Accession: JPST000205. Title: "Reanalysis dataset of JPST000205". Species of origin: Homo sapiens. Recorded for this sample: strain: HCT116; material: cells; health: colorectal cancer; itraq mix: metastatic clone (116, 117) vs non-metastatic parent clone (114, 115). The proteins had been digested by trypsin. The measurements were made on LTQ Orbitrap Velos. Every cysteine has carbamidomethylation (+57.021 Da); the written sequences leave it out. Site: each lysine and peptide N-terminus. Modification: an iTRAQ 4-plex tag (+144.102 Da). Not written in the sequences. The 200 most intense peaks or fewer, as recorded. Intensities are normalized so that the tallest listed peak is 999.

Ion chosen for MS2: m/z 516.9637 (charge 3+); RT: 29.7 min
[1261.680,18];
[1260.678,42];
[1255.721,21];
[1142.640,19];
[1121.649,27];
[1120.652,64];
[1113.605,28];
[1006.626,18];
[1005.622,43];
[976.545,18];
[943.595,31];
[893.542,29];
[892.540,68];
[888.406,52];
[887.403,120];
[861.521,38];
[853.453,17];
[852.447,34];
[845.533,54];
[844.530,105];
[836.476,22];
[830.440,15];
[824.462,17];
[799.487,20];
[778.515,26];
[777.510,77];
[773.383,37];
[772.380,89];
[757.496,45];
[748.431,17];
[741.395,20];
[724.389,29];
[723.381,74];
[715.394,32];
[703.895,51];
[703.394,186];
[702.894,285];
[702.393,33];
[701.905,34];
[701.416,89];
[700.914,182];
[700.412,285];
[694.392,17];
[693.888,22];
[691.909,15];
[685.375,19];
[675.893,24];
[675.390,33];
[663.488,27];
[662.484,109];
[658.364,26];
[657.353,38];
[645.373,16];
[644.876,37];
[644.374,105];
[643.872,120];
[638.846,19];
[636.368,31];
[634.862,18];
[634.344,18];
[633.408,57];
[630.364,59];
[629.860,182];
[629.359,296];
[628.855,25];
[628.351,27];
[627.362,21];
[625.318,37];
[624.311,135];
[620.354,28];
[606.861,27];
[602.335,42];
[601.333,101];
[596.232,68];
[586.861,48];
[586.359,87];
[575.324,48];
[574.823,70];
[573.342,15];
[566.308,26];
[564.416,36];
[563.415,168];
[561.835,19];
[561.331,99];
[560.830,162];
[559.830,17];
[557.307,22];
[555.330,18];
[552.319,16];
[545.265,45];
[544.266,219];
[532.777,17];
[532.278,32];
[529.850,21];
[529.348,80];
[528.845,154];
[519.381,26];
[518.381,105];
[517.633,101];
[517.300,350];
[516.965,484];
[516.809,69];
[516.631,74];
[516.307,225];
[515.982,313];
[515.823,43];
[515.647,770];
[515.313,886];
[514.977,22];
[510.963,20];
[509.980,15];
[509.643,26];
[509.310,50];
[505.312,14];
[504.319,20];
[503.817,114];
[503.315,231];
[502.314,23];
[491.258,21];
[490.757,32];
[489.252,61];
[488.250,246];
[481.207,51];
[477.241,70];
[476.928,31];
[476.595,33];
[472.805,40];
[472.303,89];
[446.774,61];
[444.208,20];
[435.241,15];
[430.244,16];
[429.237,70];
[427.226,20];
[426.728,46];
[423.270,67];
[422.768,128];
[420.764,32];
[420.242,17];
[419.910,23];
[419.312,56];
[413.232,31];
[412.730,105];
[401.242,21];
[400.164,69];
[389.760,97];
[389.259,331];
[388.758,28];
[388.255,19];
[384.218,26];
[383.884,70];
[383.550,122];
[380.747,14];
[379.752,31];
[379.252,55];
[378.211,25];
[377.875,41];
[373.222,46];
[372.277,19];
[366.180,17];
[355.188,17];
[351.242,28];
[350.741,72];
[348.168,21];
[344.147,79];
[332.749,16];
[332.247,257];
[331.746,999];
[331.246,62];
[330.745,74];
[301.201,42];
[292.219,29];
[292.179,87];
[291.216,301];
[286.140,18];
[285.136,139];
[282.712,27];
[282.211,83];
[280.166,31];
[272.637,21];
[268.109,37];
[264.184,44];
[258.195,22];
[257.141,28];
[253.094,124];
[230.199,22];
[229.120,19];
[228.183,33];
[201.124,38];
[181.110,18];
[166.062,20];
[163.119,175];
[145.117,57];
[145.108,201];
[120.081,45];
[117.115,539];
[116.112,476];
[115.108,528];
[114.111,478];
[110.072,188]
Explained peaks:
m/z 110.072: imm(H)
m/z 114.111: reporter
m/z 115.108: reporter
m/z 116.112: reporter
m/z 117.115: reporter
m/z 120.081: imm(F)
m/z 145.108: tag ion
m/z 201.124: int(DI-CO)
m/z 229.120: int(DI)
m/z 253.094: int(HD)
m/z 264.184: a1
m/z 272.637: b3²⁺
m/z 282.211: y2²⁺
m/z 282.712: y2²⁺ iso1
m/z 291.216: y1
m/z 292.179: b1
m/z 292.219: y1 iso1
m/z 331.746: y3²⁺
m/z 332.247: y3²⁺ iso1
m/z 332.749: y3²⁺ iso2
m/z 344.147: int(DID)
m/z 366.180: int(HDI)
m/z 372.277: int(VK)
m/z 380.747: y4-NH3²⁺
m/z 389.259: y4²⁺
m/z 389.760: y4²⁺ iso1
m/z 401.242: a2
m/z 419.910: y8³⁺
m/z 420.242: y8³⁺ iso1
m/z 429.237: b2
m/z 430.244: b2 iso1
m/z 444.208: b6²⁺
m/z 446.774: y5²⁺
m/z 481.207: int(HDID)
m/z 503.315: y6²⁺
m/z 503.817: y6²⁺ iso1
m/z 504.319: y6²⁺ iso2
m/z 510.963: precursor-H2O³⁺
m/z 516.965: precursor³⁺
m/z 517.300: precursor³⁺ iso1
m/z 517.633: precursor³⁺ iso2
m/z 544.266: b3
m/z 545.265: b3 iso1
m/z 552.319: y7-NH3²⁺
m/z 560.830: y7²⁺
m/z 561.331: y7²⁺ iso1
m/z 561.835: y7²⁺ iso2
m/z 563.415: y2
m/z 564.416: y2 iso1
m/z 620.354: y8-H2O²⁺
m/z 629.359: y8²⁺
m/z 629.860: y8²⁺ iso1
m/z 630.364: y8²⁺ iso2
m/z 657.353: b4
m/z 662.484: y3
m/z 663.488: y3 iso1
m/z 772.380: b5
m/z 773.383: b5 iso1
m/z 777.510: y4
m/z 778.515: y4 iso1
m/z 887.403: b6
m/z 888.406: b6 iso1
m/z 892.540: y5
m/z 893.542: y5 iso1
m/z 1005.622: y6
m/z 1006.626: y6 iso1
m/z 1120.652: y7
m/z 1121.649: y7 iso1
Top hit: FHDIDDVKK - 99%
Modifications: only the fixed ones; Chemical formula: C62[13C]9H113N16[15N]3O19; Calculated mass: 1547.8673 Da; Mass error: +1.3 ppm; Cleavages seen: 8 of 8; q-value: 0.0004; Source protein: Inorganic pyrophosphatase 2, mitochondrial (PPA2, Q9H2U2); Taxon: Homo sapiens; Observed mass: 1547.869 Da